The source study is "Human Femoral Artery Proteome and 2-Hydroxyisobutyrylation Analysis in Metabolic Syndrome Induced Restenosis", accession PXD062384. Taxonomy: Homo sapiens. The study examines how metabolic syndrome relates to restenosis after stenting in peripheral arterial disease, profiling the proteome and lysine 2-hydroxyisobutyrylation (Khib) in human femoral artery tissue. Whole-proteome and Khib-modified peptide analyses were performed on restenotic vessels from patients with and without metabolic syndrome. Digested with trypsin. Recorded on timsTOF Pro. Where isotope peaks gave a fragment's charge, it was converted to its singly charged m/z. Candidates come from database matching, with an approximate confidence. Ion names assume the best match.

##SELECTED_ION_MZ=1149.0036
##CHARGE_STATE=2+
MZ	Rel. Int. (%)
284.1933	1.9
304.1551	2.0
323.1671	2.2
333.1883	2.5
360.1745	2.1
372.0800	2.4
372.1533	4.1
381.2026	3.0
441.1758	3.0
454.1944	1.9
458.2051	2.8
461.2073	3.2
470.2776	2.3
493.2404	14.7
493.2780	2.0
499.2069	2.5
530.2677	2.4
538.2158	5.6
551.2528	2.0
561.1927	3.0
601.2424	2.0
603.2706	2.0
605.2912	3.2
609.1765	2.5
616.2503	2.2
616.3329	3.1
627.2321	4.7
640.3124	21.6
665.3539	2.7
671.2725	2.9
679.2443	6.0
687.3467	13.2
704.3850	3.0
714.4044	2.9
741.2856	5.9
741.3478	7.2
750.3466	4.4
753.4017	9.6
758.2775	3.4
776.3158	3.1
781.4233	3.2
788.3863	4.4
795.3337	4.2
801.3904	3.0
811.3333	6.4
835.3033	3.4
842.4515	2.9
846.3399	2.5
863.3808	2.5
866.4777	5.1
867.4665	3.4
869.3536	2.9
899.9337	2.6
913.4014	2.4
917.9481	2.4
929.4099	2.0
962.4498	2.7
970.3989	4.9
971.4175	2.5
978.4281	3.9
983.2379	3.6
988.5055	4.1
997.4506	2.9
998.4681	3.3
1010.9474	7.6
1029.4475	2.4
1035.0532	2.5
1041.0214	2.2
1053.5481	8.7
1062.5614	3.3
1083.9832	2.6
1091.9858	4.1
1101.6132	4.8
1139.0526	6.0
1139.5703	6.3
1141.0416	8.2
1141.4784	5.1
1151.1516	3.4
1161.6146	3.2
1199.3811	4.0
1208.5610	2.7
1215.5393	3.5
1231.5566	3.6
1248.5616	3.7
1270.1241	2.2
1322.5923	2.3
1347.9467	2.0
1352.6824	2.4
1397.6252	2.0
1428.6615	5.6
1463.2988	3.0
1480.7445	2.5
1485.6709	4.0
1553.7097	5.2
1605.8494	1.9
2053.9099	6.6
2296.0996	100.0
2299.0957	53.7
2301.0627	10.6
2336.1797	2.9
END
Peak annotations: b(3) 441.18; y(4) 493.24; b(5) 627.23; y(5) 640.31; b(6) 741.29; y(6) 753.40; y(7) 866.48; b(7) 869.35; b(8) 970.40; y(18)++ 1091.99; y(12) 1428.66
Hits:
* NYYADNQTC[Carbamidomethyl]DGELLFNMTK, highly likely
Mods: carbamidomethylation on C9; Chemical formula: C98H145N25O35S2; Calculated monoisotopic mass: 2295.9776 Da; Bonds covered: 10 of 18; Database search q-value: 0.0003; Observed mass: 2295.993 Da